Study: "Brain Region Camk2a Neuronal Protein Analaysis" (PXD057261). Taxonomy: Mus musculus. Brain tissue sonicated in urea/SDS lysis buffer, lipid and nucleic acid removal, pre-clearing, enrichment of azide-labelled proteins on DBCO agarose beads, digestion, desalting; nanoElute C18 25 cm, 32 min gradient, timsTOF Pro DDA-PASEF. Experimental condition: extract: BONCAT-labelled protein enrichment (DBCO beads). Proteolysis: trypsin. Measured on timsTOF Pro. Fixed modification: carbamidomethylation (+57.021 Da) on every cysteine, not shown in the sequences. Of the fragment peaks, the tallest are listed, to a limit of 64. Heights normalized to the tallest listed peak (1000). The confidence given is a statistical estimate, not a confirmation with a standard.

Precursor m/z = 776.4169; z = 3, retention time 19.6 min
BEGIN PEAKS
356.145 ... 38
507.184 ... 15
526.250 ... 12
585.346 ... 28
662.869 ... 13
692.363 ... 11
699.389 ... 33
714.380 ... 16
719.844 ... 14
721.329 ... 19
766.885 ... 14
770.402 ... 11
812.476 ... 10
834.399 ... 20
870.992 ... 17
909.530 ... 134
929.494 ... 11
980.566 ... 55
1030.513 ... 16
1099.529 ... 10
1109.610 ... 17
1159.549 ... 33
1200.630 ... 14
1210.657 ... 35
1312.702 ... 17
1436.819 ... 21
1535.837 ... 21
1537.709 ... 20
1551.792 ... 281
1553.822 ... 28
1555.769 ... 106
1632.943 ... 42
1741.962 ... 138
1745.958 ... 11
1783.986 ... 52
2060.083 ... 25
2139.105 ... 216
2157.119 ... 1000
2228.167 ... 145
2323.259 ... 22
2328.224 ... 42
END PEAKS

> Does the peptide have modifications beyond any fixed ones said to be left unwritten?
Modifications to report: none.

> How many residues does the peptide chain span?
It has 21 residues.

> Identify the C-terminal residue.
Arginine (R).

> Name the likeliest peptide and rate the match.
VAPEEHPMLLTEAPLNPKANR
How sure: very high

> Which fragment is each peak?
ion	m/z
int(PEE)	356.145
b5	526.250
y5	585.346
y6	699.389
parent-18(3+)	770.402
y7	812.476
y8	909.530
y9	980.566
y18(2+)	1030.513
y10	1109.610
b11-18	1200.630
y11	1210.657
y13	1436.819
y16-18	1783.986
y18	2060.083
y19-18	2139.105
y19	2157.119
y20	2228.167

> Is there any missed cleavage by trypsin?
n = 1; after K18.

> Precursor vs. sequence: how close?
The deviation from the calculated m/z of 776.4107 is +8.0 ppm.